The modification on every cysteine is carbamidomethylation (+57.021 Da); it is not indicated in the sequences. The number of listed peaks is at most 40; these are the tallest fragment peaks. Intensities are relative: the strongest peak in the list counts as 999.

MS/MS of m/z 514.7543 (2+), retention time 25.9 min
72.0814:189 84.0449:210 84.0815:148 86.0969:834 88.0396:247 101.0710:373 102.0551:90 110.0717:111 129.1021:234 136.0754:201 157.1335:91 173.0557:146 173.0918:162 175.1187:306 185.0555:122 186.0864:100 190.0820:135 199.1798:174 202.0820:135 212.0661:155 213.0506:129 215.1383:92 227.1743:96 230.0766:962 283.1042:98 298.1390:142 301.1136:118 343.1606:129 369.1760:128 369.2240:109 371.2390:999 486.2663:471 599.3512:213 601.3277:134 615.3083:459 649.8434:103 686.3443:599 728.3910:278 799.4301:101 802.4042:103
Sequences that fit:
1. DGQEIDPVR (99%)
Mods: none
Formula: C42H69N13O17
Precursor error: +0.6 ppm
Matched intensity: 49%
Backbone bonds with an ion: 6 of 8
Protein's organism: Toxoplasma gondii
Stretches of unproven order: D1-G2, P7-V8
Ions assigned: [(72.0814, "imm. V"), (84.0449, "imm. E-H2O"), (86.0969, "imm. L/I"), (88.0396, "a1"), (101.0710, "imm. Q"), (102.0551, "imm. E"), (173.0557, "b2"), (175.1187, "y1"), (186.0864, "int GQ"), (283.1042, "b3-H2O"), (301.1136, "b3"), (371.2390, "y3"), (486.2663, "y4"), (599.3512, "y5"), (728.3910, "y6")]

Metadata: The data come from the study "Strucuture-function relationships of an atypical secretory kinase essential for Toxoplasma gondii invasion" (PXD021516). The sample under study is from Toxoplasma gondii GT1. Proteolysis: trypsin. Data acquired on Q Exactive Plus.